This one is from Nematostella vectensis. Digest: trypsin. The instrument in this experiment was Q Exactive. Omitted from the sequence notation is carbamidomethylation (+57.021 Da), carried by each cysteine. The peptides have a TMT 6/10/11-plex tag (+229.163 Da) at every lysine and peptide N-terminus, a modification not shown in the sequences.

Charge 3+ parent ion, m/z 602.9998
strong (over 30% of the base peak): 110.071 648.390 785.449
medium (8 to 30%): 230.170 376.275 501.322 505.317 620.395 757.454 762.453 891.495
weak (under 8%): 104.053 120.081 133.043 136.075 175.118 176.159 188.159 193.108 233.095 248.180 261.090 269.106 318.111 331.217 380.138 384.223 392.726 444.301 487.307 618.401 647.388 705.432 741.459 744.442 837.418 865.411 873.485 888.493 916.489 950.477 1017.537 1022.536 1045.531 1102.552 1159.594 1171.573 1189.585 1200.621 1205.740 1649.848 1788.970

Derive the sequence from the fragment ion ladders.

For precursor m/z 602.9998 and charge 3+: neutral mass 1805.978 Da.

y series, C-terminal residue first, counted from water plus a proton (19.018):
y1 376.275: +357.257 = K(+229.16)
y2 505.317: +129.042 = E
y3 618.401: +113.084 = L/I
y4 705.432: +87.031 = S
y5 762.453: +57.021 = G
y6 891.495: +129.042 = E
y7 1022.536: +131.041 = M
y8 1159.594: +137.058 = H
End of the y ladder to MH+: 647.39 = an open gap

The b series goes from the N-terminus, and its starting value is a proton (1.007):
b1 331.217: +330.210 = T with the terminal +229.16
b2 444.301: +113.084 = L/I
b3 501.322: +57.021 = G
b4 648.390: +147.068 = F
b5 785.449: +137.059 = H
b6 916.489: +131.040 = M
b7 1045.531: +129.042 = E
b8 1102.552: +57.021 = G
b9 1189.585: +87.033 = S
Delta (MH+ - H2O - last b): 599.39 = an open gap

Result: TIGFHMEGSLEK, 1805.975 Da (calculated). Telling L from I takes more than these masses.

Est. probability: 99%
Peak annotations: 104.053 is Imm-M; 110.071 is Imm-H; 120.081 is Imm-F; 230.170 is cleaved tag; 233.095 is internal-ME-CO; 261.090 is internal-ME; 269.106 is internal-HM; 318.111 is internal-MEG; 331.217 is b1; 376.275 is y1; 384.223 is b5-H2O++; 444.301 is b2; 487.307 is y2-H2O; 501.322 is b3; 505.317 is y2; 618.401 is y3; 620.395 is a4; 648.390 is b4; 705.432 is y4; 744.442 is y5-H2O; 757.454 is a5; 762.453 is y5; 785.449 is b5; 873.485 is y6-H2O; 888.493 is a6; 891.495 is y6; 916.489 is b6; 1017.537 is a7; 1022.536 is y7; 1045.531 is b7; 1102.552 is b8; 1159.594 is y8; 1171.573 is b9-H2O; 1189.585 is b9